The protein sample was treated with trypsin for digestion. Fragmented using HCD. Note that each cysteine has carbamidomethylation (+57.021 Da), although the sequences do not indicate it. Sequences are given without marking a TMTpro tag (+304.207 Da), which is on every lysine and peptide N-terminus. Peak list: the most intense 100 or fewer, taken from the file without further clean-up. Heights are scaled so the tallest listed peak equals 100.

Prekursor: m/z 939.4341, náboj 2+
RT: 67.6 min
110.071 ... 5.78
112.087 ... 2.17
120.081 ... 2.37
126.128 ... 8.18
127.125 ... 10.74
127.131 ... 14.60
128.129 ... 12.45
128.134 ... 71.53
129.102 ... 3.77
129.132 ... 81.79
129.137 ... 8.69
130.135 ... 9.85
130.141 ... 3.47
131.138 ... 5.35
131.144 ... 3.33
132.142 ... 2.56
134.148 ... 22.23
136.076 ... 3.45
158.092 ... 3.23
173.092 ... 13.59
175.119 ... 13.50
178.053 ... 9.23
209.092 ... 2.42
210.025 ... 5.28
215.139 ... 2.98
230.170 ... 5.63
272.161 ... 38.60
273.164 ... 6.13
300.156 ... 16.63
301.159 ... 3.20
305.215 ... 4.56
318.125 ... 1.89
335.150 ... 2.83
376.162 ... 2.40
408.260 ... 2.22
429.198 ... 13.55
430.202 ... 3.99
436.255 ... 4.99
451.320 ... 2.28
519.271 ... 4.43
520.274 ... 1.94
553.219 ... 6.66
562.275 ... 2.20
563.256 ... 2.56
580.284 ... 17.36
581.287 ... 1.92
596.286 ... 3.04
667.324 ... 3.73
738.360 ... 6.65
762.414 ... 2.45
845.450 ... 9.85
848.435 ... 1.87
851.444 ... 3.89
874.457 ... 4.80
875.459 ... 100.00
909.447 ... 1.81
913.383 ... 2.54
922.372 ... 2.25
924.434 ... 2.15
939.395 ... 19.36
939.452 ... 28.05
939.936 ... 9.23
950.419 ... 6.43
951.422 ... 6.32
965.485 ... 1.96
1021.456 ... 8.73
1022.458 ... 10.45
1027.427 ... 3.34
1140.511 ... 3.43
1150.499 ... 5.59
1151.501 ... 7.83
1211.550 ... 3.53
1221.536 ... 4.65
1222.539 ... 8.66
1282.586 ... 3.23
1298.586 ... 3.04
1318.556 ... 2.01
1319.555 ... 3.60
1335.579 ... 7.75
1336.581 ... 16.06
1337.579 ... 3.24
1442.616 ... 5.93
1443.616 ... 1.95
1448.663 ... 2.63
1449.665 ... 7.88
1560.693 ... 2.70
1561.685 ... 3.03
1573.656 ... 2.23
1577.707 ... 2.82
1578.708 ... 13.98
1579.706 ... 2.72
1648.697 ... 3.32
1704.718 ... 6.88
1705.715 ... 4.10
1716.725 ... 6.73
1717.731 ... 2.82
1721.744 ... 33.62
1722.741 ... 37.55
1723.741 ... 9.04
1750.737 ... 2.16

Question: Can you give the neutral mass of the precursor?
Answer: First m/z − 1.00728, then × 2: 1876.854 Da.

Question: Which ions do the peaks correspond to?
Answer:
ion	m/z
imm. R-NH3	112.087
reporter ion	126.128
reporter ion	127.125
reporter ion	127.131
reporter ion	128.129
reporter ion	128.134
reporter ion	129.132
reporter ion	129.137
reporter ion	130.135
reporter ion	130.141
reporter ion	131.138
reporter ion	131.144
reporter ion	132.142
reporter ion	134.148
imm. Y	136.076
y1-NH3	158.092
y1	175.119
intact tag	305.215
a1	408.260
b1	436.255
y5-NH3	563.256
y5	580.284
y5 isotope	581.287
b2	596.286
b3	667.324
b4	738.360
b5	851.444
y8	913.383
b6	965.485
y9	1027.427
y10	1140.511
y11	1211.550
y12	1282.586
b9	1298.586
y13	1442.616
y13 isotope	1443.616

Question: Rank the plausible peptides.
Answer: MCAALNSMDQYGGR (confidence 0.99)

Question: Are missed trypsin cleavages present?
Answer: Missed cleavages: none.

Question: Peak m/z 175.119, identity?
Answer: The m/z 175.119 peak is y1, meaning the last residue (R), charge 1+.

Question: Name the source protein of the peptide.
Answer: Protein bassoon (Bsn, O88737, Mus musculus), residues 2106 to 2119.

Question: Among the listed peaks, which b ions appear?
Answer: b1, b2, b3, b4, b5, b6 and b9.